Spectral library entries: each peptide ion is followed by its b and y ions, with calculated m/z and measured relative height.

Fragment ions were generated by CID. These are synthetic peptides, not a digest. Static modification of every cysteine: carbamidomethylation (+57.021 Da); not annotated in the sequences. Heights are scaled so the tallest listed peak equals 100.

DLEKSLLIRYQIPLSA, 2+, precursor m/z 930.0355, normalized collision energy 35
#1 [290.17,1] = y3+
#2 [358.16,1] = b3+
#3 [387.22,31] = y4+
#4 [474.27,1] = y8++
#5 [486.26,1] = b4+
#6 [500.31,7] = y5+
#7 [534.82,1] = b9++
#8 [573.29,2] = b5+
#9 [587.35,1] = y10++
#10 [628.37,1] = y6+
#11 [680.39,6] = b11++
#12 [686.37,3] = b6+
#13 [687.41,1] = y12++
#14 [736.93,19] = b12++
#15 [751.46,6] = y13++
#16 [785.45,10] = b13++
#17 [791.43,2] = y7+
#18 [799.46,6] = b7+
#19 [815.98,3] = y14++
#20 [842.00,20] = b14++
#21 [872.52,8] = y15++
#22 [885.51,29] = b15++
#23 [912.54,12] = b8+
#24 [947.53,20] = y8+
#25 [1060.61,17] = y9+
#26 [1068.64,10] = b9+
#27 [1173.70,11] = y10+
#28 [1231.70,5] = b10+
#29 [1286.78,5] = y11+
#30 [1359.76,16] = b11+
#31 [1373.82,10] = y12+
#32 [1472.85,100] = b12+
#33 [1501.91,1] = y13+
#34 [1569.90,1] = b13+
#35 [1630.95,1] = y14+
#36 [1682.98,1] = b14+

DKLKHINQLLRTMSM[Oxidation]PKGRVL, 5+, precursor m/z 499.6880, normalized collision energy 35
#1 [162.44,1] = b4+++
#2 [179.11,1] = b3++
#3 [191.47,1] = y5+++
#4 [194.14,1] = y3++
#5 [208.13,1] = b5+++
#6 [231.17,5] = y2+
#7 [243.16,2] = b4++
#8 [244.13,3] = b2+
#9 [286.70,1] = y5++
#10 [326.52,1] = b8+++
#11 [335.22,5] = y6++
#12 [345.52,2] = y9+++
#13 [357.21,4] = b3+
#14 [364.22,1] = b9+++
#15 [368.23,5] = b6++
#16 [379.20,1] = y10+++
#17 [387.27,2] = y3+
#18 [408.74,1] = y7++
#19 [425.25,2] = b7++
#20 [431.24,2] = y11+++
#21 [444.29,9] = y4+
#22 [452.26,3] = y8++
#23 [453.95,7] = b11+++
#24 [485.31,11] = b4+
#25 [487.63,100] = b12+++
#26 [489.28,26] = b8++
#27 [506.63,2] = y13+++
#28 [531.31,5] = b13+++
#29 [545.82,3] = b9++
#30 [549.31,17] = y14+++
#31 [560.32,8] = b14+++
#32 [568.30,10] = y10++
#33 [572.39,4] = y5+
#34 [587.33,48] = y15+++
#35 [602.36,2] = b10++
#36 [622.37,12] = b5+
#37 [641.68,6] = b16+++
#38 [646.35,1] = y11++
#39 [669.44,5] = y6+
#40 [680.41,1] = b11++
#41 [702.89,1] = y12++
#42 [703.39,1] = b18+++
#43 [713.41,3] = y18+++
#44 [735.45,1] = b6+
#45 [751.10,1] = y19+++
#46 [755.42,1] = b19+++
#47 [759.44,2] = y13++
#48 [788.44,1] = b20+++
#49 [793.80,1] = y20+++
#50 [796.46,1] = b13++
#51 [816.48,1] = y7+
#52 [823.47,1] = y14++
#53 [849.49,1] = b7+
#54 [880.49,2] = y15++
#55 [903.51,1] = y8+
#56 [913.49,1] = b15++
#57 [937.03,1] = y16++
#58 [977.55,1] = b8+
#59 [1005.56,1] = y17++
#60 [1026.07,1] = b17++
#61 [1034.55,1] = y9+
#62 [1069.61,1] = y18++
#63 [1090.64,1] = b9+
#64 [1190.20,1] = y20++
#65 [1359.82,1] = b11+

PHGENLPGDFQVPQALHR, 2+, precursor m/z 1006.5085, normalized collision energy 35
#1 [292.14,2] = b3+
#2 [312.18,4] = y2+
#3 [421.18,4] = b4+
#4 [425.26,6] = y3+
#5 [459.21,2] = b9++
#6 [496.30,7] = y4+
#7 [532.74,2] = b10++
#8 [535.23,5] = b5+
#9 [548.31,1] = y9++
#10 [624.36,1] = y5+
#11 [634.33,2] = y11++
#12 [646.31,2] = b12++
#13 [648.31,47] = b6+
#14 [682.86,8] = y12++
#15 [721.41,90] = y6+
#16 [739.40,6] = y13++
#17 [745.36,7] = b7+
#18 [758.86,3] = b14++
#19 [794.38,3] = b15++
#20 [796.42,3] = y14++
#21 [802.38,6] = b8+
#22 [820.48,20] = y7+
#23 [889.45,36] = y16++
#24 [917.41,46] = b9+
#25 [919.45,9] = b17++
#26 [948.54,17] = y8+
#27 [957.98,19] = y17++
#28 [1064.48,5] = b10+
#29 [1095.61,67] = y9+
#30 [1192.54,9] = b11+
#31 [1210.63,4] = y10+
#32 [1267.65,6] = y11+
#33 [1291.61,50] = b12+
#34 [1364.71,100] = y12+
#35 [1388.66,2] = b13+
#36 [1477.79,7] = y13+
#37 [1516.72,3] = b14+
#38 [1587.76,2] = b15+
#39 [1591.83,5] = y14+
#40 [1700.84,4] = b16+
#41 [1720.88,1] = y15+
#42 [1777.90,18] = y16+
#43 [1837.90,8] = b17+

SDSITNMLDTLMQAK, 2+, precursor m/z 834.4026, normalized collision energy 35
#1 [290.10,5] = b3+
#2 [346.21,18] = y3+
#3 [403.18,4] = b4+
#4 [460.25,3] = y8++
#5 [477.25,54] = y4+
#6 [504.23,8] = b5+
#7 [590.33,23] = y5+
#8 [618.27,5] = b6+
#9 [633.32,5] = y11++
#10 [689.86,6] = y12++
#11 [691.38,33] = y6+
#12 [733.37,12] = y13++
#13 [749.31,28] = b7+
#14 [806.41,96] = y7+
#15 [862.40,14] = b8+
#16 [919.49,100] = y8+
#17 [977.42,14] = b9+
#18 [1050.53,36] = y9+
#19 [1078.47,9] = b10+
#20 [1164.58,49] = y10+
#21 [1191.56,20] = b11+
#22 [1265.62,71] = y11+
#23 [1322.60,15] = b12+
#24 [1378.71,2] = y12+
#25 [1450.66,15] = b13+
#26 [1465.74,1] = y13+
#27 [1521.69,11] = b14+
#28 [1580.77,1] = y14+

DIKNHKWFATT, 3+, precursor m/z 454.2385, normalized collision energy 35
#1 [221.11,4] = y2+
#2 [229.12,3] = b2+
#3 [236.13,1] = b4++
#4 [292.15,1] = y3+
#5 [304.66,3] = b5++
#6 [357.21,1] = b3+
#7 [368.71,9] = b6++
#8 [377.20,1] = y6++
#9 [445.73,1] = y7++
#10 [461.75,2] = b7++
#11 [471.26,1] = b4+
#12 [502.75,1] = y8++
#13 [535.28,5] = b8++
#14 [566.80,12] = y9++
#15 [570.80,29] = b9++
#16 [608.32,4] = b5+
#17 [621.32,100] = b10++
#18 [625.30,2] = y5+
#19 [736.41,1] = b6+
#20 [753.39,2] = y6+
#21 [890.45,1] = y7+
#22 [922.49,1] = b7+
#23 [1004.49,1] = y8+
#24 [1069.56,1] = b8+
#25 [1140.59,1] = b9+

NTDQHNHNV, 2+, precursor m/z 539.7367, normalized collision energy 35
#1 [216.10,11] = b2+
#2 [232.13,7] = y2+
#3 [242.12,4] = y4++
#4 [331.12,2] = b3+
#5 [369.19,7] = y3+
#6 [424.18,21] = b7++
#7 [432.19,14] = y7++
#8 [459.18,7] = b4+
#9 [481.20,100] = b8++
#10 [482.72,42] = y8++
#11 [483.23,42] = y4+
#12 [596.24,8] = b5+
#13 [620.29,11] = y5+
#14 [710.29,4] = b6+
#15 [748.35,6] = y6+
#16 [847.34,15] = b7+
#17 [863.38,14] = y7+
#18 [961.39,5] = b8+
#19 [964.42,1] = y8+

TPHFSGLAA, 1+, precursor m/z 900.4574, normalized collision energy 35
#1 [274.18,1] = y3+
#2 [336.17,1] = b3+
#3 [418.23,1] = y5+
#4 [483.24,2] = b4+
#5 [565.30,3] = y6+
#6 [570.27,2] = b5+
#7 [627.29,1] = b6+
#8 [702.36,100] = y7+
#9 [740.37,18] = b7+
#10 [799.41,1] = y8+
#11 [811.41,33] = b8+

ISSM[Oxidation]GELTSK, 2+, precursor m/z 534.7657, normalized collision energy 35
#1 [201.12,19] = b2+
#2 [234.14,9] = y2+
#3 [288.16,1] = b3+
#4 [289.16,1] = y5++
#5 [335.19,18] = y3+
#6 [391.19,4] = y7++
#7 [434.71,81] = y8++
#8 [435.19,16] = b4+
#9 [448.28,17] = y4+
#10 [478.22,28] = y9++
#11 [492.21,1] = b5+
#12 [577.32,6] = y5+
#13 [621.25,6] = b6+
#14 [634.34,42] = y6+
#15 [734.34,8] = b7+
#16 [781.38,18] = y7+
#17 [835.39,4] = b8+
#18 [868.41,100] = y8+
#19 [922.42,1] = b9+
#20 [955.44,48] = y9+

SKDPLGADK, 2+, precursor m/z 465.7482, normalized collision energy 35
#1 [147.11,3] = y1+
#2 [195.60,1] = y4++
#3 [214.61,1] = b4++
#4 [216.13,29] = b2+
#5 [252.14,1] = y5++
#6 [262.14,4] = y2+
#7 [271.15,1] = b5++
#8 [331.16,43] = b3+
#9 [333.18,1] = y3+
#10 [335.18,1] = b7++
#11 [358.18,3] = y7++
#12 [390.20,7] = y4+
#13 [392.70,1] = b8++
#14 [422.23,7] = y8++
#15 [428.21,1] = b4+
#16 [503.28,3] = y5+
#17 [541.30,4] = b5+
#18 [598.32,1] = b6+
#19 [600.34,100] = y6+
#20 [669.36,4] = b7+
#21 [715.36,98] = y7+
#22 [784.38,13] = b8+
#23 [843.46,1] = y8+

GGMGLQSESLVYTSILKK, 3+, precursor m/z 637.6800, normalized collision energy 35
#1 [246.09,2] = b3+
#2 [251.19,1] = y4++
#3 [275.21,1] = y2+
#4 [294.71,1] = y5++
#5 [303.11,2] = b4+
#6 [345.23,1] = y6++
#7 [388.29,6] = y3+
#8 [416.20,7] = b5+
#9 [426.76,1] = y7++
#10 [476.30,1] = y8++
#11 [501.38,1] = y4+
#12 [532.84,1] = y9++
#13 [544.25,3] = b6+
#14 [576.36,2] = y10++
#15 [588.41,1] = y5+
#16 [631.29,1] = b7+
#17 [640.88,1] = y11++
#18 [684.39,15] = y12++
#19 [689.46,1] = y6+
#20 [748.42,29] = y13++
#21 [760.33,1] = b8+
#22 [804.96,25] = y14++
#23 [833.47,100] = y15++
#24 [847.36,1] = b9+
#25 [852.52,2] = y7+
#26 [882.96,1] = b17++
#27 [898.99,7] = y16++
#28 [927.51,1] = y17++
#29 [951.59,1] = y8+
#30 [960.45,1] = b10+
#31 [1059.51,1] = b11+
#32 [1064.67,1] = y9+
#33 [1151.70,1] = y10+
#34 [1222.58,1] = b12+
#35 [1280.75,1] = y11+
#36 [1323.62,1] = b13+
#37 [1367.78,1] = y12+
#38 [1523.74,1] = b15+
#39 [1636.83,1] = b16+

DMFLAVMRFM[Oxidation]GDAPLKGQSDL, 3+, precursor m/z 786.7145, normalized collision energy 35
#1 [247.07,6] = b2+
#2 [247.13,6] = y2+
#3 [324.17,1] = y6++
#4 [334.16,5] = y3+
#5 [394.14,19] = b3+
#6 [429.24,22] = y8++
#7 [462.22,1] = y4+
#8 [464.76,4] = y9++
#9 [482.74,4] = b8++
#10 [507.23,12] = b4+
#11 [519.24,6] = y5+
#12 [522.27,1] = y10++
#13 [550.78,5] = y11++
#14 [556.28,4] = b9++
#15 [578.26,20] = b5+
#16 [624.30,11] = y12++
#17 [629.79,9] = b10++
#18 [647.34,13] = y6+
#19 [658.30,5] = b11++
#20 [677.33,23] = b6+
#21 [697.83,17] = y13++
#22 [715.82,26] = b12++
#23 [751.34,62] = b13++
#24 [760.42,9] = y7+
#25 [775.89,36] = y14++
#26 [799.86,4] = b14++
#27 [808.37,11] = b7+
#28 [841.41,76] = y15++
#29 [856.40,18] = b15++
#30 [857.47,62] = y8+
#31 [890.94,82] = y16++
#32 [920.45,13] = b16++
#33 [926.46,100] = y17++
#34 [928.51,16] = y9+
#35 [948.96,5] = b17++
#36 [964.47,16] = b8+
#37 [983.00,59] = y18++
#38 [1012.99,39] = b18++
#39 [1043.54,3] = y10+
#40 [1056.51,69] = b19++
#41 [1056.53,69] = y19++
#42 [1100.56,12] = y11+
#43 [1111.54,9] = b9+
#44 [1114.02,65] = b20++
#45 [1122.05,1] = y20++
#46 [1247.59,3] = y12+
#47 [1258.58,4] = b10+
#48 [1315.60,1] = b11+
#49 [1394.66,2] = y13+
#50 [1430.63,2] = b12+
#51 [1501.66,7] = b13+
#52 [1711.80,1] = b15+

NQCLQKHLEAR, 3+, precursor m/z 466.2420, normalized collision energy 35
#1 [175.12,2] = y1+
#2 [188.10,1] = y3++
#3 [243.11,11] = b2+
#4 [246.16,21] = y2+
#5 [313.17,12] = y5++
#6 [375.20,15] = y3+
#7 [377.22,4] = y6++
#8 [386.69,2] = b6++
#9 [403.14,10] = b3+
#10 [441.25,8] = y7++
#11 [455.22,100] = b7++
#12 [488.28,21] = y4+
#13 [497.79,14] = y8++
#14 [511.76,9] = b8++
#15 [516.22,2] = b4+
#16 [576.28,22] = b9++
#17 [577.81,81] = y9++
#18 [611.80,2] = b10++
#19 [625.34,13] = y5+
#20 [641.84,15] = y10++
#21 [644.28,2] = b5+
#22 [753.44,2] = y6+
#23 [772.38,1] = b6+
#24 [881.50,1] = y7+
#25 [909.44,3] = b7+
#26 [994.58,1] = y8+

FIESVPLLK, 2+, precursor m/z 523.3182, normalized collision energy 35
#1 [147.11,1] = y1+
#2 [260.20,1] = y2+
#3 [261.16,31] = b2+
#4 [285.20,1] = y5++
#5 [373.28,1] = y3+
#6 [390.20,8] = b3+
#7 [393.24,1] = y7++
#8 [449.78,4] = y8++
#9 [470.33,16] = y4+
#10 [477.23,3] = b4+
#11 [569.40,5] = y5+
#12 [576.30,3] = b5+
#13 [656.43,24] = y6+
#14 [673.36,1] = b6+
#15 [785.48,100] = y7+
#16 [786.44,38] = b7+
#17 [898.56,2] = y8+
#18 [899.52,2] = b8+

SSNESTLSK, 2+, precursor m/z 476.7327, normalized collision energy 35
#1 [147.11,24] = y1+
#2 [175.07,2] = b2+
#3 [234.14,5] = y2+
#4 [268.16,1] = y5++
#5 [289.11,1] = b3+
#6 [347.23,2] = y3+
#7 [389.70,2] = y7++
#8 [418.16,100] = b4+
#9 [433.22,1] = y8++
#10 [448.28,3] = y4+
#11 [505.19,1] = b5+
#12 [535.31,4] = y5+
#13 [606.24,1] = b6+
#14 [664.35,2] = y6+
#15 [719.32,1] = b7+
#16 [778.39,5] = y7+
#17 [806.35,7] = b8+
#18 [865.43,1] = y8+